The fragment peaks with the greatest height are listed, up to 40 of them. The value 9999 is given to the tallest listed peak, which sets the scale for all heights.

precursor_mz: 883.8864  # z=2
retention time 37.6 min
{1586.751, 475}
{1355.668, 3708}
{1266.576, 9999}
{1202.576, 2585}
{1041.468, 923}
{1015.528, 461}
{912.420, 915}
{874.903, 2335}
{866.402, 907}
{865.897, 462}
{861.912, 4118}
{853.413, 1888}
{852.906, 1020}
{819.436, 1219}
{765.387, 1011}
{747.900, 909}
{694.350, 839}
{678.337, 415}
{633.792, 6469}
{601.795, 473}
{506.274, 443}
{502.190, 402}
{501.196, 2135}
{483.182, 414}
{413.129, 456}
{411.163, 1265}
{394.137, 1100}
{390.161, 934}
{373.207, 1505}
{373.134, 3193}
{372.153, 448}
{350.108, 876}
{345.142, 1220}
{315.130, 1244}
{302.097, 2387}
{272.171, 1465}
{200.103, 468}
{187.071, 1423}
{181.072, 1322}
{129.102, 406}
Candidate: GEDAQPQEM[Oxidation]ASTSFPR
Posterior probability: 99%
Other possibilities: none
Explained intensity: 59% | Bond coverage: 10 of 15 | Measured neutral mass: 1765.758 Da
Peak assignments:
  272.17 y(2)
  506.27 y(4)
  694.35 y(6)
  765.39 y(7)
  912.42 y(8)
  1041.47 y(9)
  1266.58 y(11)
  633.79 y(11)++
  187.07 b(2)
  302.10 b(3)
  373.13 b(4)
  501.20 b(5)
  1202.58 y(11)-CH4SO
  601.80 y(11)-CH4SO++
  483.18 b(5)-H2O
  345.14 a(4)
  200.10 internal-AQ
  315.13 internal-DAQ

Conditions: Source organism: Homo sapiens. Sample details: strain: U2OS; treatment: hydroxyurea; time: 24 h; extract: His10-SUMO-2 conjugate purification (denaturing). Proteolysis was carried out with trypsin. Fragmented by HCD.